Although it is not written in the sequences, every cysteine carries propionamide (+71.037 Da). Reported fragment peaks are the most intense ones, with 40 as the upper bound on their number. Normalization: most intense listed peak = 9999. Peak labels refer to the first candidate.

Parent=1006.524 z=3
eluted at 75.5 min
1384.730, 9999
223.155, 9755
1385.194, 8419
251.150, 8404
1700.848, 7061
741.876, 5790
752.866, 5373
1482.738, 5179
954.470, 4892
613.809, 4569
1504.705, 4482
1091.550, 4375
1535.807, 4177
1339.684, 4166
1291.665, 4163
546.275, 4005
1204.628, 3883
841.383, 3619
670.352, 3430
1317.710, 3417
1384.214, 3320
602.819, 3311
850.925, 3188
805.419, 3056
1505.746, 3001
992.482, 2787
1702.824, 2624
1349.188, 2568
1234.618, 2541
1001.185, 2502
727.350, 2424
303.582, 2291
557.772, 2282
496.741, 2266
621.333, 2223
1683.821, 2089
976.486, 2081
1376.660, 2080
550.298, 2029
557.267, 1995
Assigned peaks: -
Peptide call: no reliable match
Precursor neutral mass: 3016.550 Da

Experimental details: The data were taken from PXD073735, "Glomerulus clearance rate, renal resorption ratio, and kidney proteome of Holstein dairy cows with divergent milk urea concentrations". The sample derives from Bos taurus. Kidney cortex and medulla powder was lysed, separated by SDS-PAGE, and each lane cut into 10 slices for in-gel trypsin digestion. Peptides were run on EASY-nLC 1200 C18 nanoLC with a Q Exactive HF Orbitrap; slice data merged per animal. Sample conditions: strain: German Holstein; material: kidney cortex and medulla; medium: total mixed ration, 15% crude protein. Proteolysis: trypsin. The mass spectrometer used for acquisition was Q Exactive HF.